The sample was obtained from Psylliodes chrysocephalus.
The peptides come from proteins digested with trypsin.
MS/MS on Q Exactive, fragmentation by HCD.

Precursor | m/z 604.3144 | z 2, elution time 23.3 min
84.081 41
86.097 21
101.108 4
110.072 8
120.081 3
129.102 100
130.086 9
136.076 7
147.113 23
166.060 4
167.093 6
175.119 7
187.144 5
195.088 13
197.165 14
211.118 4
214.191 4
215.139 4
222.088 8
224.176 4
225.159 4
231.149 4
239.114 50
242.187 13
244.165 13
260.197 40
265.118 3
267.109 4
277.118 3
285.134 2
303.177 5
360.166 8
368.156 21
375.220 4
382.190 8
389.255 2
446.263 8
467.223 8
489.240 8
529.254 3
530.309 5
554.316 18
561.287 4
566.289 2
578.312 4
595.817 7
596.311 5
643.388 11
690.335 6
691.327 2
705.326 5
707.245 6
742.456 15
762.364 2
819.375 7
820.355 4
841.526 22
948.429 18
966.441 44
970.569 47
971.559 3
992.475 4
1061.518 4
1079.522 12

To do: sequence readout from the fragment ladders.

The precursor sits at m/z 604.3144 with charge 2+, so the neutral mass is 1206.614 Da.

y ladder, starting at 19.018 for water plus a proton, read from the C-terminus:
y1 147.113: +128.095 = K
y2 260.197: +113.084 = L/I
y3 375.220: +115.023 = D
y4 446.263: +71.043 = A
y5 561.287: +115.024 = D
y6 690.335: +129.048 = E
y7 819.375: +129.040 = E
y8 966.441: +147.066 = F
y9 1079.522: +113.081 = L/I
The gap from the last y ion to the whole peptide (MH+) is 128.10, which corresponds to K

b series, reading in from the N-terminus, initial value a proton (1.007):
b2 242.187: +241.180 = perhaps K + L/I (order unknown)
b3 389.255: +147.068 = F
b? 762.364: +373.109 = a stretch of undetermined residues
b? 948.429: +186.065 = perhaps W, or A + D, or E + G (order unknown)
b? 1061.518: +113.089 = L/I
From the last b ion to the whole peptide (MH+, less water): 128.09 = K

The matched sequence, KIFEEDADLK, has a theoretical mass of 1206.613 Da. The mass differences alone cannot distinguish L from I.

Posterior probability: 0.99
Ion assignments: 147.113 [y1]; 260.197 [y2]; 375.220 [y3]; 446.263 [y4]; 561.287 [y5]; 690.335 [y6]; 819.375 [y7]; 966.441 [y8]; 1079.522 [y9]; 242.187 [b2]; 389.255 [b3]; 762.364 [b6]; 948.429 [b8]; 1061.518 [b9]; 129.102 [y1-H2O]; 130.086 [y1-NH3]; 224.176 [b2-H2O]; 225.159 [b2-NH3]; 101.108 [a1]; 214.191 [a2]; 84.081 [immonium K-NH3]; 86.097 [immonium L/I]; 120.081 [immonium F]
Apparently also in the isolation window: THEVVLNLQR/2 at m/z 604.84, with 175.119 [y1]; 239.114 [b2]; 303.177 [y2]; 368.156 [b3]; 467.223 [b4]; 566.289 [b5]; 643.388 [y5]; 742.456 [y6]; 841.526 [y7]; 970.569 [y8]